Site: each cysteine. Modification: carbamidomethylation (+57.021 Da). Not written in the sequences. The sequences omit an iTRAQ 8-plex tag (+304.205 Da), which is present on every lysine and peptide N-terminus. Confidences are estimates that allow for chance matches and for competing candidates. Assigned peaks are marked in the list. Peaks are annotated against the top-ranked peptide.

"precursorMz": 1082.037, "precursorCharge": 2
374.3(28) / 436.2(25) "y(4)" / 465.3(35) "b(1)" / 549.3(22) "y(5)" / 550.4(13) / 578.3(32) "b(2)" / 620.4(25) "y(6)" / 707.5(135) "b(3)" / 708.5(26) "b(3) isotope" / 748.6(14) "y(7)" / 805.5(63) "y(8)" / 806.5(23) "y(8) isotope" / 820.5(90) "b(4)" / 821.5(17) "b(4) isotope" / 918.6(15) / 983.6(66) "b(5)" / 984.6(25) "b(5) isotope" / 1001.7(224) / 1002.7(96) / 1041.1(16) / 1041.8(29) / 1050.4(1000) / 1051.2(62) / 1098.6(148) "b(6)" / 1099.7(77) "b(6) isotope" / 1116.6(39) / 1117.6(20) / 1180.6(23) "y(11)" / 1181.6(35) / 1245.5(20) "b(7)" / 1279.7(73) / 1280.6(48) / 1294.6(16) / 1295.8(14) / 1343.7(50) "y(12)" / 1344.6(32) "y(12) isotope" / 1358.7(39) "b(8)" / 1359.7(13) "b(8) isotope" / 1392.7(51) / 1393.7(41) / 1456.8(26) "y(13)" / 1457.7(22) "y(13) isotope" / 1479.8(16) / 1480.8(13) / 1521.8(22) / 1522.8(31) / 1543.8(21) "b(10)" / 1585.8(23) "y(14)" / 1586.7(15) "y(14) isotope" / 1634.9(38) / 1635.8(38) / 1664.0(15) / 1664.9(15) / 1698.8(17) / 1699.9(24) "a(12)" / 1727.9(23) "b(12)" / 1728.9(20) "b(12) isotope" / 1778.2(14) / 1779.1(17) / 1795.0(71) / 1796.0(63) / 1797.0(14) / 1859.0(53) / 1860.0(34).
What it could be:
- CLEIYDM[Oxidation]IGQAISSSR (99%)
Chemical formula: C84[13C]7H151N24[15N]O31S2; Calculated mass: 2162.0654 Da; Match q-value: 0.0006; Order taken from the database: S13-R16

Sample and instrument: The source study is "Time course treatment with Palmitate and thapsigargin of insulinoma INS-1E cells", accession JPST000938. Sampled organism(s): Rattus rattus. Sample details: material: INS-1E insulinoma cells; strain: INS-1E. Digest: trypsin. Spectra were acquired by CID fragmentation; the instrument was LTQ Orbitrap Velos. Fragments were measured at unit resolution, so match them within 0.5 m/z.